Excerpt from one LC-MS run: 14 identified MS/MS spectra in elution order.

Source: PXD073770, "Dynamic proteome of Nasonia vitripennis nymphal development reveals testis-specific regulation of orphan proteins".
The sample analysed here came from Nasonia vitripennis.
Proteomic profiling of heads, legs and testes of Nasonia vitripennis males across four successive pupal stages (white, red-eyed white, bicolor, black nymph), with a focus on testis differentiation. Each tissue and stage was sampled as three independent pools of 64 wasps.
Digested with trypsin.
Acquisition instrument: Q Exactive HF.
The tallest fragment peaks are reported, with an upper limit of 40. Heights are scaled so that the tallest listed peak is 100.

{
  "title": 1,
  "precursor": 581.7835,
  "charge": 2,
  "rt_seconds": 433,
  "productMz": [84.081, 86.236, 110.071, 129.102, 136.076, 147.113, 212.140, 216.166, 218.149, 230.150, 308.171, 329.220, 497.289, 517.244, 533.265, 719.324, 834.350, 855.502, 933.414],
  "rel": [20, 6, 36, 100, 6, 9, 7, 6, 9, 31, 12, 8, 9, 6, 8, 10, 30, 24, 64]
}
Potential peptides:
1. TKVDGEEGEAK - 99%
Bond coverage: 6 of 10
Ions assigned: y1 (147.11), y2 (218.15), y5 (533.27), y7 (719.32), y8 (834.35), y9 (933.41), b2 (230.15), b3 (329.22), y1-H2O (129.10), b2-H2O (212.14), K-NH3 immonium (84.08)

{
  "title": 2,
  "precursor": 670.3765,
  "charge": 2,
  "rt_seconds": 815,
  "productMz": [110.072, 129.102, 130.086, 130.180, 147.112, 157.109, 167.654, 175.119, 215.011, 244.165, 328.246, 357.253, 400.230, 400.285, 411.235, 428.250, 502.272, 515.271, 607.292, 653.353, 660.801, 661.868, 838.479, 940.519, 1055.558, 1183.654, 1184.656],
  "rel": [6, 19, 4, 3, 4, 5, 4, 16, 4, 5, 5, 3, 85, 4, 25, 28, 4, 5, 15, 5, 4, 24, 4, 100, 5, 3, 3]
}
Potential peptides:
1. RKDPLVEQQAR - 99%
Bond coverage: 5 of 10
Ions assigned: y1 (175.12), y4 (502.27), y8 (940.52), y9 (1055.56), y10 (1183.65), b3 (400.23), b7 (838.48), y1-H2O (157.11), b7-NH3²⁺ (411.24), precursor-NH3²⁺ (661.87), y10 M+1 (1184.66)

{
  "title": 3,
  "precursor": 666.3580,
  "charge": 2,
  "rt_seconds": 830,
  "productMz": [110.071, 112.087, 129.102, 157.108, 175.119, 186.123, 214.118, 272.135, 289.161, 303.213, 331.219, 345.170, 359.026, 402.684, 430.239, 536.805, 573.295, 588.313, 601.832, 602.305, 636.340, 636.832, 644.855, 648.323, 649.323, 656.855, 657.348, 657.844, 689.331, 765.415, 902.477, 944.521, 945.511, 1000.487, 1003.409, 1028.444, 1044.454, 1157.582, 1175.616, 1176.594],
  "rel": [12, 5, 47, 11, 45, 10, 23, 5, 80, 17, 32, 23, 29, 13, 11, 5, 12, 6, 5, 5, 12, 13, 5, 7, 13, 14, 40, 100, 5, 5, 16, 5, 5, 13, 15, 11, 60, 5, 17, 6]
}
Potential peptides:
1. RFGGPIHHPTGR - 90%
Bond coverage: 4 of 11
Ions assigned: y1 (175.12), y4 (430.24), y11 (1175.62), y11²⁺ (588.31), b7 (765.42), b8 (902.48), b11 (1157.58), y1-H2O (157.11), precursor-H2O²⁺ (657.35), precursor-NH3²⁺ (657.84), H immonium (110.07), R-NH3 immonium (112.09)

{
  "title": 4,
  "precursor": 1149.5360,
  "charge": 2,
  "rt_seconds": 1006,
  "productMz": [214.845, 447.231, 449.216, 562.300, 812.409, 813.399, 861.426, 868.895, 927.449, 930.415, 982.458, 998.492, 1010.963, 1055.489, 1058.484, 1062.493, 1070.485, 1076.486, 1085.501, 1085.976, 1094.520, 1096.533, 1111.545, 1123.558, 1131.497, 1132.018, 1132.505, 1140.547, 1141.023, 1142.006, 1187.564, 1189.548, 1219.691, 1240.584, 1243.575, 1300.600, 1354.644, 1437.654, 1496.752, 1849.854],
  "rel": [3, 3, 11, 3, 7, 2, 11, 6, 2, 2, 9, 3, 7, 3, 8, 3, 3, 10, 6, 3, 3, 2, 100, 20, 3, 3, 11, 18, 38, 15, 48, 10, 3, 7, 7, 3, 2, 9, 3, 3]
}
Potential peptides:
1. SATGENDRVQGQGHGNQINGMK - 99%
Bond coverage: 12 of 21
Ions assigned: y4 (449.22), y5 (562.30), y8 (861.43), y9 (998.49), y10 (1055.49), y12 (1240.58), y15²⁺ (812.41), y20²⁺ (1070.49), b9 (930.42), b10 (1058.48), b12 (1243.58), b13 (1300.60), b14 (1437.65), b17²⁺ (868.90), b18 (1849.85), b19²⁺ (982.46), b20²⁺ (1010.96), b21²⁺ (1076.49), precursor-H2O²⁺ (1140.55), precursor-NH3²⁺ (1141.02)

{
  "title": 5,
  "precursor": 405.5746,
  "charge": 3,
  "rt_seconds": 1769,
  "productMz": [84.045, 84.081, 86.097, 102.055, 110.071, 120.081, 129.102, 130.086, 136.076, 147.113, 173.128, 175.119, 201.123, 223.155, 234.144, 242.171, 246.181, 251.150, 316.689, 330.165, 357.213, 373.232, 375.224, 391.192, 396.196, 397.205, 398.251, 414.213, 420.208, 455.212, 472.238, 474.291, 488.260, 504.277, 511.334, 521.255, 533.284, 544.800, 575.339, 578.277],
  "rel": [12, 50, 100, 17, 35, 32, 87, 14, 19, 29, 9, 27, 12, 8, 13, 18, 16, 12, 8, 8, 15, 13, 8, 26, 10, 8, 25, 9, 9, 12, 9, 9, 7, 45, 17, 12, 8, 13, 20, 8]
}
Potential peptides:
1. IRQLETVEVK - 99%
Bond coverage: 7 of 9
Ions assigned: y1 (147.11), y2 (246.18), y3 (375.22), y4 (474.29), y5 (575.34), b3 (398.25), b4 (511.33), y1-H2O (129.10), y1-NH3 (130.09), y3-H2O (357.21), int(ETV) (330.17), int(QLET) (472.24), E-H2O immonium (84.05), K-NH3 immonium (84.08), L/I immonium (86.10), E immonium (102.06)

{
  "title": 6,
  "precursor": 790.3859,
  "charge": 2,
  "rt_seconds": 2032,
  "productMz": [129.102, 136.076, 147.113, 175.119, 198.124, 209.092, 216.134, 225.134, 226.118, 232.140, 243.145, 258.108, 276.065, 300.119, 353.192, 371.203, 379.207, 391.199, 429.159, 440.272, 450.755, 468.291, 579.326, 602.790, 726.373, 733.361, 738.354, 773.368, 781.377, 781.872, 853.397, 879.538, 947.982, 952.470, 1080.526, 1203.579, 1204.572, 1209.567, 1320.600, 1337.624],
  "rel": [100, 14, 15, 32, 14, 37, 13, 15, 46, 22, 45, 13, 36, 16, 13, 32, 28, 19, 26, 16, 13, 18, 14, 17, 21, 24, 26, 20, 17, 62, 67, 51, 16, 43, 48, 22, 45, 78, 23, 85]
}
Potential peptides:
1. NKQEQVNC[Carbamidomethyl]SIFGR - 99%
Bond coverage: 10 of 12
Ions assigned: y1 (175.12), y2 (232.14), y3 (379.21), y5 (579.33), y7 (853.40), y8 (952.47), y9 (1080.53), y10 (1209.57), y11 (1337.62), y12²⁺ (733.36), b2 (243.15), b3 (371.20), y11-NH3 (1320.60), b2-H2O (225.13), b2-NH3 (226.12), b3-H2O (353.19), precursor-H2O²⁺ (781.38), precursor-NH3²⁺ (781.87), int(QE) (258.11)

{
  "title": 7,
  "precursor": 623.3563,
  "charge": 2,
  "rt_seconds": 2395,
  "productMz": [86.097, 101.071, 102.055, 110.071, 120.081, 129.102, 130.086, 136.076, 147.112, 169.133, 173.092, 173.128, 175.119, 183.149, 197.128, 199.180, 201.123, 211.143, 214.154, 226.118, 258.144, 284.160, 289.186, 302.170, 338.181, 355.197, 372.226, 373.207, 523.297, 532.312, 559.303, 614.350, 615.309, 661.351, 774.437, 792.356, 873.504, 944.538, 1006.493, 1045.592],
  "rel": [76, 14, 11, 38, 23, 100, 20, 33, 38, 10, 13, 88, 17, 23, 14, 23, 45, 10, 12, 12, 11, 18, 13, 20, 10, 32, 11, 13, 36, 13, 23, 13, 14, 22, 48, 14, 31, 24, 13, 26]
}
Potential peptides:
1. SLTAVLEKDAAK - 99%
Bond coverage: 8 of 11
Ions assigned: y1 (147.11), y3 (289.19), y5 (532.31), y6 (661.35), y7 (774.44), y8 (873.50), y9 (944.54), y10 (1045.59), y10²⁺ (523.30), b2 (201.12), b3 (302.17), b4 (373.21), y1-H2O (129.10), y1-NH3 (130.09), b3-H2O (284.16), b4-H2O (355.20), a2 (173.13), precursor-H2O²⁺ (614.35), int(TA) (173.09), int(EK) (258.14), L/I immonium (86.10), E immonium (102.06)

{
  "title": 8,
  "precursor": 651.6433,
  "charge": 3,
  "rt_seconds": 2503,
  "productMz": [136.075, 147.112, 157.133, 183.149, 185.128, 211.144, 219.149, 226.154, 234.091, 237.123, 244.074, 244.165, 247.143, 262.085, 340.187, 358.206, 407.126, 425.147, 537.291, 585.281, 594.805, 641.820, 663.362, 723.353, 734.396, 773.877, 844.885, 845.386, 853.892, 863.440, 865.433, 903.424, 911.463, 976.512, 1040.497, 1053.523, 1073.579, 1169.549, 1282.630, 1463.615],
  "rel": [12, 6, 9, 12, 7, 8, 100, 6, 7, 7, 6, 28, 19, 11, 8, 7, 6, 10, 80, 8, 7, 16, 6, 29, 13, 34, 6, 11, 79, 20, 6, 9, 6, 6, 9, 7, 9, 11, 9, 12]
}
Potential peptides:
1. FVC[Carbamidomethyl]TYLEEERGPNNPK - 99%
Bond coverage: 11 of 15
Ions assigned: y1 (147.11), y2 (244.17), y3 (358.21), y8 (911.46), y9 (1040.50), y10 (1169.55), y10²⁺ (585.28), y11 (1282.63), y11²⁺ (641.82), y12²⁺ (723.35), y13²⁺ (773.88), y14²⁺ (853.89), y15²⁺ (903.42), b2 (247.14), y2-H2O (226.15), y14-H2O²⁺ (844.89), y14-NH3²⁺ (845.39), a2 (219.15), int(C[Carbamidomethyl]T-CO) (234.09), int(C[Carbamidomethyl]T-H2O) (244.07), int(C[Carbamidomethyl]T) (262.09), int(C[Carbamidomethyl]TY) (425.15), Y immonium (136.08)

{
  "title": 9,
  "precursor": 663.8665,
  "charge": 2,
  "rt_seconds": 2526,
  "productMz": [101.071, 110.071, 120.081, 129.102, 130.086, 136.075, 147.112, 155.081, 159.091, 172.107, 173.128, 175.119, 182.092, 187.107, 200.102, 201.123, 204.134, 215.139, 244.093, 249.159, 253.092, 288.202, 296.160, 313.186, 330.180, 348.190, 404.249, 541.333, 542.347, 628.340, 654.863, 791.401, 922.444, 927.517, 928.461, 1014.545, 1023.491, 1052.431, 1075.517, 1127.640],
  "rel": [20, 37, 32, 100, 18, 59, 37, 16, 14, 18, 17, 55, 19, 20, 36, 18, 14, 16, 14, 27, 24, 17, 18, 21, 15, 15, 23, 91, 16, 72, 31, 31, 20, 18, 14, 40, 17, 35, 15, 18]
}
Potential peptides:
1. QAISGDTLPPTVK - 90%
Bond coverage: 5 of 12
Ions assigned: y1 (147.11), y5 (541.33), y9 (927.52), y10 (1014.55), b2 (200.10), b3 (313.19), y1-H2O (129.10), y1-NH3 (130.09), b2-H2O (182.09), b3-NH3 (296.16), a1 (101.07), a2 (172.11), precursor-H2O²⁺ (654.86)

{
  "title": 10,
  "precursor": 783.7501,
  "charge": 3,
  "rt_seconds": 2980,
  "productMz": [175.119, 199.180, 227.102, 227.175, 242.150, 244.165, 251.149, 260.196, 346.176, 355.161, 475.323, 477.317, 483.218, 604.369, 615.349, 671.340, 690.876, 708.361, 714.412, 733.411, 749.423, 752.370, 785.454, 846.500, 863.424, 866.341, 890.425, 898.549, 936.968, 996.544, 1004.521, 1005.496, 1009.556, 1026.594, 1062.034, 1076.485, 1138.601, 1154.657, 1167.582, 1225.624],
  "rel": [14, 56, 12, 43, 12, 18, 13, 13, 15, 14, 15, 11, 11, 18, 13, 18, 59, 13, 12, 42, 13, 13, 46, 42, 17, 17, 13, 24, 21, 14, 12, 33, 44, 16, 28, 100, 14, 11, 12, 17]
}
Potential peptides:
1. IILHFKEDQSEYLEESKIK - 99%
Bond coverage: 13 of 18
Ions assigned: y2 (260.20), y4 (475.32), y5 (604.37), y6 (733.41), y7 (846.50), y8 (1009.56), y9 (1138.60), y10 (1225.62), y14²⁺ (863.42), y15²⁺ (936.97), y16²⁺ (1005.50), y17²⁺ (1062.03), y17³⁺ (708.36), b2 (227.18), b4 (477.32), b8 (996.54), b12²⁺ (752.37), a2 (199.18), int(LH) (251.15)

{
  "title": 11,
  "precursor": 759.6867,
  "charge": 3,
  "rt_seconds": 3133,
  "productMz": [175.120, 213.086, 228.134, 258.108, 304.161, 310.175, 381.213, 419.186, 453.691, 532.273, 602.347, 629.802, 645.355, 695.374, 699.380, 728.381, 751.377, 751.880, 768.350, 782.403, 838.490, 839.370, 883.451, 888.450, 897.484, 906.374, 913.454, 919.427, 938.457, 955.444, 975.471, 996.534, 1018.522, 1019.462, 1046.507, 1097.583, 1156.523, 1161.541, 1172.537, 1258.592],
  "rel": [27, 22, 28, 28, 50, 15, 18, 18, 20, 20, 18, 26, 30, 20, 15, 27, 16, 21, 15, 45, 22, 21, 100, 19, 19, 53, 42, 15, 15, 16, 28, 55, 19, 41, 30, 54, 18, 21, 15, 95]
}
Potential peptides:
1. GSSVHYQM[Oxidation]IPDASNELIDER - 99%
Bond coverage: 11 of 19
Ions assigned: y1 (175.12), y2 (304.16), y3 (419.19), y4 (532.27), y5 (645.36), y7 (888.45), y8 (975.47), y9 (1046.51), y10 (1161.54), y11 (1258.59), y11²⁺ (629.80), b8 (906.37), b8²⁺ (453.69), b9 (1019.46), int(PD) (213.09)
Probably mixed in: STSFTLTSSQVAYK [z=2] - y2 (310.18), y3 (381.21), y6 (695.37), y7 (782.40), y8 (883.45), y9 (996.53), y10 (1097.58)

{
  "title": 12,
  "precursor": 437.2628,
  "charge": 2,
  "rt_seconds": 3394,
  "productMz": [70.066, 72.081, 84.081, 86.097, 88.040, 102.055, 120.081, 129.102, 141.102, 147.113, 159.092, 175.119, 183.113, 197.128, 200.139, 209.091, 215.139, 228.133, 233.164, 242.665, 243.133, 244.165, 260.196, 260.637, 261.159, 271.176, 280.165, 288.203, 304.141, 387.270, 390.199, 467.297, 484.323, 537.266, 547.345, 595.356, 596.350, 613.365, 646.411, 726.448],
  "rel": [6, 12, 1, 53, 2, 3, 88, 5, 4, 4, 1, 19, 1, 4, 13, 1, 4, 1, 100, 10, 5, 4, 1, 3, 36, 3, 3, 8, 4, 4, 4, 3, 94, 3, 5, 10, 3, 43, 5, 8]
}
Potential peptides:
1. FLEPVLR - 99%
Bond coverage: 6 of 6
Ions assigned: y1 (175.12), y2 (288.20), y3 (387.27), y4 (484.32), y4²⁺ (242.67), y5 (613.37), y6 (726.45), b2 (261.16), b3 (390.20), y2-NH3 (271.18), y4-NH3 (467.30), y5-H2O (595.36), a2 (233.16), int(PV) (197.13), int(LE-CO) (215.14), int(LE) (243.13), P immonium (70.07), V immonium (72.08), L/I immonium (86.10), E immonium (102.06), F immonium (120.08)

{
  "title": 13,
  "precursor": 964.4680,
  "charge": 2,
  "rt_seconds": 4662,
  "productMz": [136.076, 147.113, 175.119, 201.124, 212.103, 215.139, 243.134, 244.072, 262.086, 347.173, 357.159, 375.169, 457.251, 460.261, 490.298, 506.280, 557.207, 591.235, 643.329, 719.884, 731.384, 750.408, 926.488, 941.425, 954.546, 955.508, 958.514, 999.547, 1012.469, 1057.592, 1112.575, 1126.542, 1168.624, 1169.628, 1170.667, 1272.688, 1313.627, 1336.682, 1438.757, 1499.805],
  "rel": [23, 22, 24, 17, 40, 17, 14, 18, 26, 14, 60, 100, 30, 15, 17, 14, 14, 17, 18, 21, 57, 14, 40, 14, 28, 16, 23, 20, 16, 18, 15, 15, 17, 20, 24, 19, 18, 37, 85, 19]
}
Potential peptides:
1. GEEPDTEIVNLPGAPFSR - 90%
Bond coverage: 6 of 17
Ions assigned: y1 (175.12), y4 (506.28), y7 (731.38), y9 (958.51), y10 (1057.59), y11 (1170.67)

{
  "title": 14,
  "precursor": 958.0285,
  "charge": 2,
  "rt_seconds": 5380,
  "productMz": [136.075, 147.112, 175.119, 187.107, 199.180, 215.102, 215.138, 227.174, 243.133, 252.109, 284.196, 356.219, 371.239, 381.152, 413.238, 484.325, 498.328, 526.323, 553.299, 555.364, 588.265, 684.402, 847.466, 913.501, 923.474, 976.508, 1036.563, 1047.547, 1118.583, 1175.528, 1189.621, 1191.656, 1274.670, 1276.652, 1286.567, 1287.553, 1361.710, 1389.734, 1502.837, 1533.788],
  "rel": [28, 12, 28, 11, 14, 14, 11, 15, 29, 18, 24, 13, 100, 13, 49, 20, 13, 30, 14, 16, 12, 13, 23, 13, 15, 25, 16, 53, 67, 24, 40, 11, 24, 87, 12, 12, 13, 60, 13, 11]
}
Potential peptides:
1. GLIEIISAAAEYEAIPVR - 99%
Bond coverage: 14 of 17
Ions assigned: y1 (175.12), y3 (371.24), y4 (484.33), y5 (555.36), y6 (684.40), y7 (847.47), y8 (976.51), y9 (1047.55), y10 (1118.58), y11 (1189.62), y12 (1276.65), y13 (1389.73), b3 (284.20), b4 (413.24), b5 (526.32), a5 (498.33), int(LI-CO) (199.18), int(IE-CO) (215.14), int(LI) (227.17), int(IE) (243.13), int(LIE) (356.22), Y immonium (136.08)